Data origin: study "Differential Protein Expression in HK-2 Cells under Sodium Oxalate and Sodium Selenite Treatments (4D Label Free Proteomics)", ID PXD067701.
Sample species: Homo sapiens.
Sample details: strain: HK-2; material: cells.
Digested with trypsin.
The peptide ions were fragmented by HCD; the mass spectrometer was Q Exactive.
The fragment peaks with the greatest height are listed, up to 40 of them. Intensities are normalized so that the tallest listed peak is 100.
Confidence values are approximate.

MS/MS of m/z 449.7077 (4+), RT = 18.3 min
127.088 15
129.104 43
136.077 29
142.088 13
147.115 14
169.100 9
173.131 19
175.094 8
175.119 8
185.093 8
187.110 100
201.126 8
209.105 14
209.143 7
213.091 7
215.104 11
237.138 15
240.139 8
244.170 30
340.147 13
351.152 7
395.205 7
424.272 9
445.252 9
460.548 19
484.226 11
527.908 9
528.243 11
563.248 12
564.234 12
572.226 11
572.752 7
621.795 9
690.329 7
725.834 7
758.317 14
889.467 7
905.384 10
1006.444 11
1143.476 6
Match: DVMAHVHTFGHC[+57.0215]C[+57.0215]PK (very high)
Modifications: carbamidomethylation on C12 and carbamidomethylation on C13; Formula: C76H114N24O21S3; Calculated monoisotopic mass: 1794.7753 Da; Precursor error: +14.7 ppm; Protein's organism: Homo sapiens; Measured neutral mass: 1794.802 Da; Cleavage: one end was not made by the enzyme
Peak identities: 147.12 = y1 +K, 244.17 = y2 +P, 564.23 = y4 +C[+57.0215]C[+57.0215], 351.15 = y5(2+) +H, 758.32 = y6 +G, 905.38 = y7 +F, 1006.44 = y8 +T, 1143.48 = y9 +H, 621.80 = y10(2+) +V, 690.33 = y11(2+) +H, 460.55 = y11(3+), 725.83 = y12(2+) +A, 484.23 = y12(3+), 527.91 = y13(3+) +M, 215.10 = b2 +DV, 129.10 = y1-H2O, 563.25 = y9-H2O(2+), 187.11 = a2, 209.11 = int AH, 209.14 = int HV-CO, 237.14 = int HV, 340.15 = int MAH, 528.24 = y13(3+) M+1